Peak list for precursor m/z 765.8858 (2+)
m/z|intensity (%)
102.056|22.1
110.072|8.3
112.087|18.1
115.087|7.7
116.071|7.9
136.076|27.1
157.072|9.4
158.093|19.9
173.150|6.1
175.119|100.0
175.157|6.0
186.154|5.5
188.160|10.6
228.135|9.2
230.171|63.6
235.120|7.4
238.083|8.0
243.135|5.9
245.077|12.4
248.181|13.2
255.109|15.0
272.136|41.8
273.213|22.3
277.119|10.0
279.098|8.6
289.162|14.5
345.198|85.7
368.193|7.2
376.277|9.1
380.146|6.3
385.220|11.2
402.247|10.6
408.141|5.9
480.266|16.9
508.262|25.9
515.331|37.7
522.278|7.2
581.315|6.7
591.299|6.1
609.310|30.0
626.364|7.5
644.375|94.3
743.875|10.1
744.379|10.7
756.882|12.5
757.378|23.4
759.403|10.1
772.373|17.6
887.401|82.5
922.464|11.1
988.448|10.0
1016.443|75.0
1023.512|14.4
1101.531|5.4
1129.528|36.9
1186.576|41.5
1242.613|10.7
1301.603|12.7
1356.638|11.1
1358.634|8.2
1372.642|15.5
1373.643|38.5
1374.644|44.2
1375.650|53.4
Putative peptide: [+229.1629]-DYTYDELLNR [0.99]
PTMs: a TMT 6/10/11-plex tag on the N-terminus | Monoisotopic mass: 1529.7565 Da | Explained intensity: 75% | Bonds covered: 9 of 9 | From protein: Eukaryotic translation initiation factor 2 subunit 2 (EIF2S2, I3J0M5) | Residues: 172-181 | Taxon: Oreochromis niloticus | Residues whose order the peaks leave open: none
Peak assignments: y1 = 175.119, y5 = 644.375, b1 = 345.198, b5 = 887.401, b6 = 1016.443, tag ion = 230.171, y2-NH3 = 272.136, y9 = 1186.576, y4 = 515.331, b7 = 1129.528, b3 = 609.310, Imm-Y = 136.076, b2 = 508.262, prec-NH3²⁺ = 757.378, Imm-E = 102.056, y1-NH3 = 158.093, Imm-R-NH3 = 112.087, b4 = 772.373, a2 = 480.266, y2 = 289.162, y8 = 1023.512, prec-H2O²⁺ = 756.882, int DE = 245.077, y3-NH3 = 385.220, y7 = 922.464, a4 = 744.379, b8 = 1242.613, y3 = 402.247, y6 = 759.403, a6 = 988.448, int LN = 228.135, int YD = 279.098, y5-H2O = 626.364, a3 = 581.315, int TYD = 380.146, b3-H2O = 591.299, int YDE = 408.141, int EL = 243.135, a7 = 1101.531

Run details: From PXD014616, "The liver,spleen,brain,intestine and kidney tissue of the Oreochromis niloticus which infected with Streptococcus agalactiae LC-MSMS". The sample is from Oreochromis niloticus niloticus. Tissue lysis in urea/SDS, reduction, alkylation, trypsin digestion, TMT labelling, pooling, high-pH reversed-phase fractionation, then nanoLC C18 with Q Exactive MS/MS (m/z 350-1300). Recorded for this sample: fraction: 5. Digestion was done with trypsin. Instrument: Q Exactive (fragmentation by HCD).